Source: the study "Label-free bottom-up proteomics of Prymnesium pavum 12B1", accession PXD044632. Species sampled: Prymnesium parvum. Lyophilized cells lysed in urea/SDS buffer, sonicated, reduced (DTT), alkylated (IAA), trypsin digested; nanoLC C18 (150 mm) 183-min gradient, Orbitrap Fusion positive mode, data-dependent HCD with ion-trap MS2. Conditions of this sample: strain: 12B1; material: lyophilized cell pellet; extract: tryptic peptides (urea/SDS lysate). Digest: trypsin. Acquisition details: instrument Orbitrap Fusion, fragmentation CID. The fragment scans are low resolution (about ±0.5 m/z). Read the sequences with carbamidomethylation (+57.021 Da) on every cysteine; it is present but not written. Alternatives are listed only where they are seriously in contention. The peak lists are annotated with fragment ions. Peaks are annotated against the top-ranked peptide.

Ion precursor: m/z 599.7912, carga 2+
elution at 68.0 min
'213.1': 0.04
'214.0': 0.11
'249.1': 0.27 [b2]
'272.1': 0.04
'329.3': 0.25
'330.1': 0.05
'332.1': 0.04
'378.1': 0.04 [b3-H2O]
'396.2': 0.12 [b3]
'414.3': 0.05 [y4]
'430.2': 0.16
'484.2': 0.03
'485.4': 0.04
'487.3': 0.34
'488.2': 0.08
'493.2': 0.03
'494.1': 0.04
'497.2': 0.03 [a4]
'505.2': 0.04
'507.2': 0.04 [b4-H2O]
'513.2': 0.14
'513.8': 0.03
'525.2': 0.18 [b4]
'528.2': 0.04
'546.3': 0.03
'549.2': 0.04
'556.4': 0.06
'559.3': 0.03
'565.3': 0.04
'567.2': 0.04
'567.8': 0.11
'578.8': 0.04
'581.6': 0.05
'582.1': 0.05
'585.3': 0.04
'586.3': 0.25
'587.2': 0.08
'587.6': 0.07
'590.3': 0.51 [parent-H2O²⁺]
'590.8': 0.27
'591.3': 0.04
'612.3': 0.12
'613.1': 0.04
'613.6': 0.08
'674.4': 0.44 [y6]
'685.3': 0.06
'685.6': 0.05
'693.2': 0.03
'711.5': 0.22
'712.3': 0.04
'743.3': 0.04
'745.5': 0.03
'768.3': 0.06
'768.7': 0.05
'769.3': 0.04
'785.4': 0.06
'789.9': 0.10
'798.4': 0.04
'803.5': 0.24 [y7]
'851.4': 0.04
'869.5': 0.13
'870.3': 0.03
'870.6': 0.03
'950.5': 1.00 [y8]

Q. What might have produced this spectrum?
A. TM[Oxidation]FEPYGPIK
How sure: near certain

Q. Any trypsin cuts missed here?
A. No, none.

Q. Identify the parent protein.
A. Polyadenylate-binding protein (AB1Y20_007523, A0AB34IY51), residues 207 to 216.

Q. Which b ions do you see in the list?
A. b2, b3 and b4.